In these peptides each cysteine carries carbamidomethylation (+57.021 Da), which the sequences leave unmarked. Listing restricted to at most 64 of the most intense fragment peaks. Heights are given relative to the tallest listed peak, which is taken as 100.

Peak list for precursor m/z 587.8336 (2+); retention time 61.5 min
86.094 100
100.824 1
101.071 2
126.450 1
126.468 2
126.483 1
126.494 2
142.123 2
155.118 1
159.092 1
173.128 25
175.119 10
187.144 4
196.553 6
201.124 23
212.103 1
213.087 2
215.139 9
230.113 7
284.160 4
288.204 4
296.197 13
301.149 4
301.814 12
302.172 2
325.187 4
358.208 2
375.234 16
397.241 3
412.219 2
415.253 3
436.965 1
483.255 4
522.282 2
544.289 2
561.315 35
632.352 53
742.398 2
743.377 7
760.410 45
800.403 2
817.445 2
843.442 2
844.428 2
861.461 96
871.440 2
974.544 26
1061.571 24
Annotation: y1 +R 175.119, y2 +L 288.204, y3 +S 375.234, y4 +W 561.315, y5 +A 632.352, y6 +Q 760.410, y7 +T 861.461, y8 +I 974.544, y9 +S 1061.571, b2 +LS 201.124, b4 +IT 415.253, y3-NH3 358.208, y4-NH3 544.289, y6-H2O 742.398, y6-NH3 743.377, y7-H2O 843.442, y7-NH3 844.428, y9-H2O 2+ 522.282, b3-H2O 296.197, b4-H2O 397.241, a2 173.128, int. IT-CO 187.144, int. TQ-H2O 212.103, int. IT 215.139, int. TQ 230.113, int. SIT-H2O 284.160, int. TQA 301.149, int. SIT 302.172, immonium L/I 86.094, immonium Q 101.071, immonium W 159.092
Call: LSITQAWSLR, 99%
Molecular formula: C53H87N15O15
Precursor error: +1.7 ppm
Intensity explained: 92%

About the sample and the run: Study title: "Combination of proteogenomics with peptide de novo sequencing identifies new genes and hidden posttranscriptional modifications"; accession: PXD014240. The material is from Sordaria macrospora. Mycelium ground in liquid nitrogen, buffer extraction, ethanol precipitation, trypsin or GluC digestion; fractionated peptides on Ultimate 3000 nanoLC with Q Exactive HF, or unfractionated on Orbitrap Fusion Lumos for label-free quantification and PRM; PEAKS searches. Sample conditions: strain: R19027 (wild type); genotype: wild type; genome: PRJNA391581; material: mycelium; time: 7 days; medium: BMM liquid medium; method: trypsin digestion, pH 8. Proteins were digested with trypsin.